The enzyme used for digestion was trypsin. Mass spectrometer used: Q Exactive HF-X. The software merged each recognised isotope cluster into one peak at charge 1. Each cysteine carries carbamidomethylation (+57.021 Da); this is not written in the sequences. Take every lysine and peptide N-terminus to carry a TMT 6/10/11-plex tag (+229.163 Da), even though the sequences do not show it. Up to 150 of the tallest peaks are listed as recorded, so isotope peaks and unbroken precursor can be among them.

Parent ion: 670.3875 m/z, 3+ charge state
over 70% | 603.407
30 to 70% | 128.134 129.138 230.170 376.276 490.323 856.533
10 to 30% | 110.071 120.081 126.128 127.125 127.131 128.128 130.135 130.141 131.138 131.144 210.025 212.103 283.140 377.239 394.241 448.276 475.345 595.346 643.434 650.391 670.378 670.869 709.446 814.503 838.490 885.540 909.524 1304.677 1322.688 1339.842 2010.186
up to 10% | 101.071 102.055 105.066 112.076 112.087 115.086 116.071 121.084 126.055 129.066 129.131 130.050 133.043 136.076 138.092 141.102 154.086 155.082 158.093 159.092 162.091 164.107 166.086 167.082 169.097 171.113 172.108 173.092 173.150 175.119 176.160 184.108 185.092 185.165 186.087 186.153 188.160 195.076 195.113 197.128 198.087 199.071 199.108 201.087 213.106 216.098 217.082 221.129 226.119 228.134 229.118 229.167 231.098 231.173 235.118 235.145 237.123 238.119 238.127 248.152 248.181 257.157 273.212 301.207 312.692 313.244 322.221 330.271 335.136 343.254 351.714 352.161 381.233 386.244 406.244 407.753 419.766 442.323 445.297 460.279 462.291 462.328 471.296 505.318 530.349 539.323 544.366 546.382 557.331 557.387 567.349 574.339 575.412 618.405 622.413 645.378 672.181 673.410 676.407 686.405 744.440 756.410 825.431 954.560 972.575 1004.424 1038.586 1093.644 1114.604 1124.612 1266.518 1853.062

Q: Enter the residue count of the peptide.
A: Residue count: 14.

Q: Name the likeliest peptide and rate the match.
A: FLIPNASQAESKVF
Reliability: 99%

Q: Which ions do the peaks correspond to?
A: 166.086 y1; 622.413 y3; 709.446 y4; 838.490 y5; 909.524 y6; 1124.612 y8; 377.239 b1; 490.323 b2; 603.407 b3; 814.503 b5; 885.540 b6; 972.575 b7; 954.560 b7-H2O; 462.328 a2; 575.412 a3; 283.140 internal-PNA; 544.366 internal-SKV; 574.339 internal-ESK; 645.378 internal-AESK; 673.410 internal-ESKV; 101.071 Q immonium; 102.055 E immonium; 120.081 F immonium; 230.170 tag ion; 126.128 reporter ion; 127.125 reporter ion; 127.131 reporter ion; 128.128 reporter ion; 128.134 reporter ion; 129.131 reporter ion; 129.138 reporter ion; 130.135 reporter ion; 130.141 reporter ion; 131.138 reporter ion; 131.144 reporter ion; 121.084 F immonium 13C; 231.173 tag ion 13C